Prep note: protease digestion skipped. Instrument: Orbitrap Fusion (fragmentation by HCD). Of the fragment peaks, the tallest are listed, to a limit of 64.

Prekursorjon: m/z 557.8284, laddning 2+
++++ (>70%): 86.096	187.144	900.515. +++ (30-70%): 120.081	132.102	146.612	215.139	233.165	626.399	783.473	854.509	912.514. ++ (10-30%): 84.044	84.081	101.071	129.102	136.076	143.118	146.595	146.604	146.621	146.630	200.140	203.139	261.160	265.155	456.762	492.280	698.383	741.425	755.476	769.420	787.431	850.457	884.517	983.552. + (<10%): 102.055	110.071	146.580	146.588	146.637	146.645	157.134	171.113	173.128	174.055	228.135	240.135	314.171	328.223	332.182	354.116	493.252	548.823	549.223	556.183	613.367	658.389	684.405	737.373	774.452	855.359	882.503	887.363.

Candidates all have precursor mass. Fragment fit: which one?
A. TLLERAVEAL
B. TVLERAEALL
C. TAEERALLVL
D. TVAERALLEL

The peptide is TLLERAVEAL (A). Matched fragment ions of the b and y series: 15 for A, 3 for B, 3 for C and 5 for D.

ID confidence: 0.99
Annotated peaks: imm. E-H2O 84.044, imm. L/I 86.096, imm. E 102.055, y1 132.102, internal AV-CO 143.118, internal AV 171.113, a2 187.144, y2 203.139, b2 215.139, y3-H2O 314.171, b3 328.223, y3 332.182, b8^2+ 456.762, b9^2+ 492.280, p-H2O^2+ 548.823, b5 613.367, y6 658.389, b6 684.405, a7 755.476, y7-H2O 769.420, b7 783.473, y7 787.431, y8-H2O 882.503, a8 884.517, y8 900.515, b8 912.514, b9 983.552